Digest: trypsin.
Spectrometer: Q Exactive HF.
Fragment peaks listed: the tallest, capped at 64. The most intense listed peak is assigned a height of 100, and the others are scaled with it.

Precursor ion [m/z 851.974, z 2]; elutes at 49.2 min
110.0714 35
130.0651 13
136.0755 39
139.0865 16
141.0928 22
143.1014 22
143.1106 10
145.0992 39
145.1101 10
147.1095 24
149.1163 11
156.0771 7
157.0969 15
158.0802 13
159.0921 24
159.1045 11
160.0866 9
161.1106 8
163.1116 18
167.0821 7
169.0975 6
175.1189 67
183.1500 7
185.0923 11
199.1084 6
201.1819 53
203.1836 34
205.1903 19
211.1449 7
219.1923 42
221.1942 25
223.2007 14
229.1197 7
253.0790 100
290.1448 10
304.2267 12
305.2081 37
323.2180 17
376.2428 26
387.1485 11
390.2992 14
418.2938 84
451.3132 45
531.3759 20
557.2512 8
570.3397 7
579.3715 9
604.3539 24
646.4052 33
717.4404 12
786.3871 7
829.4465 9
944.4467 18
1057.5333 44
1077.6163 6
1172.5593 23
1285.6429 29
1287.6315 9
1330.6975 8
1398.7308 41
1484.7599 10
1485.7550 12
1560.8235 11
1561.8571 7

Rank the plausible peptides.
{"[+304.2054]-LIDIGTGYYVER": "almost certain"}

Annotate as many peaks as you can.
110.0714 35 ?
130.0651 13 ?
136.0755 39 imm Y
139.0865 16 ?
141.0928 22 ?
143.1014 22 ?
143.1106 10 ?
145.0992 39 ?
145.1101 10 ?
147.1095 24 ?
149.1163 11 ?
156.0771 7 ?
157.0969 15 ?
158.0802 13 ?
159.0921 24 ?
159.1045 11 ?
160.0866 9 ?
161.1106 8 ?
163.1116 18 ?
167.0821 7 ?
169.0975 6 ?
175.1189 67 y(1)
183.1500 7 ?
185.0923 11 ?
199.1084 6 ?
201.1819 53 ?
203.1836 34 ?
205.1903 19 ?
211.1449 7 ?
219.1923 42 ?
221.1942 25 ?
223.2007 14 ?
229.1197 7 ?
253.0790 100 ?
290.1448 10 ?
304.2267 12 ?
305.2081 37 ?
323.2180 17 ?
376.2428 26 ?
387.1485 11 ?
390.2992 14 a(1)
418.2938 84 b(1)
451.3132 45 ?
531.3759 20 b(2)
557.2512 8 ?
570.3397 7 ?
579.3715 9 ?
604.3539 24 ?
646.4052 33 b(3)
717.4404 12 ?
786.3871 7 y(6)
829.4465 9 ?
944.4467 18 y(8)
1057.5333 44 y(9)
1077.6163 6 ?
1172.5593 23 y(10)
1285.6429 29 y(11)
1287.6315 9 ?
1330.6975 8 ?
1398.7308 41 ?
1484.7599 10 ?
1485.7550 12 ?
1560.8235 11 ?
1561.8571 7 ?

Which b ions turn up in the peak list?
b1, b2 and b3.

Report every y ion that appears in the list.
y1, y6, y8, y9, y10 and y11.

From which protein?
Prefoldin subunit (C7M84_005433, A0A423THR5), residues 90 to 101 (shared; other genes: 1).